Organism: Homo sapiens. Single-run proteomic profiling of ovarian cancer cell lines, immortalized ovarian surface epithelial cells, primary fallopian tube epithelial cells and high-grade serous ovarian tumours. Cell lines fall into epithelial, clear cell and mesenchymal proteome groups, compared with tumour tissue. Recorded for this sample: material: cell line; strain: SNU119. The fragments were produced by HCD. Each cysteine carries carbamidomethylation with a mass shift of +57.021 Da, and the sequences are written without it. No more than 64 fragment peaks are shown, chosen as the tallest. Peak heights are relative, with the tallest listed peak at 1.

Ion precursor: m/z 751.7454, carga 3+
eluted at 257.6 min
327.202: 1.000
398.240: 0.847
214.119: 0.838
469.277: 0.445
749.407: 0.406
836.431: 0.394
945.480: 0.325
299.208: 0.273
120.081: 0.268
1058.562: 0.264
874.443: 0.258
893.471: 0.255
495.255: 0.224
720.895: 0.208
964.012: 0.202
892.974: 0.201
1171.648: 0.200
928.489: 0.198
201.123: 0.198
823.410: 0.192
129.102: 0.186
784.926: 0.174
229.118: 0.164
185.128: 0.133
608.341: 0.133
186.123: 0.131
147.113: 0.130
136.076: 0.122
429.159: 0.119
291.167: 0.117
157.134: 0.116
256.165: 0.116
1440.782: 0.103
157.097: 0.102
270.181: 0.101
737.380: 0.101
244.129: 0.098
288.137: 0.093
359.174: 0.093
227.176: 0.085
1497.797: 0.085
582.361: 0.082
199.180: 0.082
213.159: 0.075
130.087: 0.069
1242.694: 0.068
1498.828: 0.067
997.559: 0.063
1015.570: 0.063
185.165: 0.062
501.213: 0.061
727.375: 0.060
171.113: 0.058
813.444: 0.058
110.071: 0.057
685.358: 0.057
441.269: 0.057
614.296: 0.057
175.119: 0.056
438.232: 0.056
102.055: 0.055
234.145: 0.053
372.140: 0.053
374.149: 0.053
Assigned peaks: 102.055 imm E, 110.071 imm H, 120.081 imm F, 129.102 a1+, 130.087 y1-NH3+, 147.113 y1+, 157.097 b1+, 234.145 y2+, 256.165 int(IAA), 270.181 b2+, 291.167 y3+, 438.232 y4+, 495.255 y5+, 608.341 y6+, 720.895 y14++, 737.380 y7+, 749.407 y15++, 784.926 y16++, 874.443 y8+, 945.480 y9+, 1058.562 y10+, 1171.648 y11+, 1242.694 y12+, 1440.782 y14+, 1497.797 y15+, 1498.828 b15-H2O+
Potential peptides:
1) [+43.0058]-LIAAICAGPTALLAHEIGFGSK (0.99)
Modified residues: carbamylation on the N-terminus; Monoisotopic mass: 2252.1987 Da; Precursor mass error: +6.9 ppm; Share of listed intensity explained: 35%; Backbone bonds with an ion: 17 of 21; Protein match: Parkinson disease protein 7 (PARK7, Q99497); Location: 101-122; Species: Homo sapiens; Precursor neutral mass: 2252.214 Da